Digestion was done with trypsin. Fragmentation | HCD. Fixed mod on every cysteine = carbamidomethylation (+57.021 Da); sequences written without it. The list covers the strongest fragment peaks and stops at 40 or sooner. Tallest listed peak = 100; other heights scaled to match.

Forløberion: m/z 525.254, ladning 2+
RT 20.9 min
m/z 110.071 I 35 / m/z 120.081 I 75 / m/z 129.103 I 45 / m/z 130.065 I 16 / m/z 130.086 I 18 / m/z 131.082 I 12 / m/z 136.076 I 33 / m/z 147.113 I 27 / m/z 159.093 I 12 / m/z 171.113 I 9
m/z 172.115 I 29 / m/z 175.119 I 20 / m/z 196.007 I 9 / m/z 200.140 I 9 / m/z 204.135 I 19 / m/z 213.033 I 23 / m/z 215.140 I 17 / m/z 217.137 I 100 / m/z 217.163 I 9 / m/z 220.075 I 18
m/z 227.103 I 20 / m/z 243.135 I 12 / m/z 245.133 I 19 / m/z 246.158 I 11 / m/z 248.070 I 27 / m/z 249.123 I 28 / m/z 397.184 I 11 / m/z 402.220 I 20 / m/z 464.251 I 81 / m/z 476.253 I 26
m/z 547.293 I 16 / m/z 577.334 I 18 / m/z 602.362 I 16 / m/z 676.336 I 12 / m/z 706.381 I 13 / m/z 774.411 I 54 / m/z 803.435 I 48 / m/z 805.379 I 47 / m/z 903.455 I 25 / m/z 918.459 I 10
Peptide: MIEEAPTMK
Certainty: 99%
Theoretical neutral mass: 1048.4933 Da
Share of listed intensity explained: 31%
Bonds covered: 6 of 8
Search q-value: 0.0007
Residues the ladder does not order: P6-M8
Labelled peaks: y1 147.113, y4 476.253, y5 547.293, y6 676.336, y7 805.379, y8 918.459, b2 245.133, y1-H2O 129.103, y1-NH3 130.086, a2 217.137